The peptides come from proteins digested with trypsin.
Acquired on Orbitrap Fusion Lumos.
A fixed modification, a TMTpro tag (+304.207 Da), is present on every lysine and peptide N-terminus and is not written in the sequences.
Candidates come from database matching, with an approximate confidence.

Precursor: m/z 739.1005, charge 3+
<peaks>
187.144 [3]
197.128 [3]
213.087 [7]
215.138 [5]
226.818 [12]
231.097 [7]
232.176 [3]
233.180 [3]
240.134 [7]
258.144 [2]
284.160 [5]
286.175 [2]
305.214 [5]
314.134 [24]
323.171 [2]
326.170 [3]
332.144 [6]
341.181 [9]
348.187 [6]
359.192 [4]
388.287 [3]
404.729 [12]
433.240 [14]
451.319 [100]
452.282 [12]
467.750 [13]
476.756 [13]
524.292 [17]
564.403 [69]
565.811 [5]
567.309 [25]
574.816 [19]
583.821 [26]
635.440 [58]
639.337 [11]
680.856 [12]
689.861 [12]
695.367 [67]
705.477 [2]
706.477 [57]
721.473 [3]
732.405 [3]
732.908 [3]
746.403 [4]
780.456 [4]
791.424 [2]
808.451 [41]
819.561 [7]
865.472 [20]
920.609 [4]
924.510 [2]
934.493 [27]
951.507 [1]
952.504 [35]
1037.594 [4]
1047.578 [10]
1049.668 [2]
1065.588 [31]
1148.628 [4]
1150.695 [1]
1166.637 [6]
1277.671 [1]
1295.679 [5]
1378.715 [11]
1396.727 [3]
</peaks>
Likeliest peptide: FN(deam)QIGSLTETLAAIK - secure
Modifications: deamidation on N2; Molecular formula: C88[13C]14H169N19[15N]4O30; Calculated mass: 2214.2757 Da; Precursor mass error: +1.8 ppm; Share of listed intensity explained: 76%; Bond coverage: 14 of 14; Observed mass: 2214.280 Da; Residues whose order the peaks leave open: none
Identified fragments: 451.319: y1; 564.403: y2; 635.440: y3; 706.477: y4; 819.561: y5; 920.609: y6; 1150.695: y8; 452.282: b1; 567.309: b2; 695.367: b3; 808.451: b4; 865.472: b5; 952.504: b6; 1065.588: b7; 1166.637: b8; 1295.679: b9; 1396.727: b10; 791.424: b4-NH3; 934.493: b6-H2O; 1047.578: b7-H2O; 1148.628: b8-H2O; 1277.671: b9-H2O; 1378.715: b10-H2O; 780.456: a4; 924.510: a6; 1037.594: a7; 187.144: internal-LT-CO; 197.128: internal-LT-H2O; 213.087: internal-TE-H2O; 215.138: internal-LT; 231.097: internal-TE; 240.134: internal-IGS-H2O; 258.144: internal-IGS; 286.175: internal-TLA; 314.134: internal-TET-H2O; 332.144: internal-TET; 359.192: internal-GSLT; 305.214: tag ion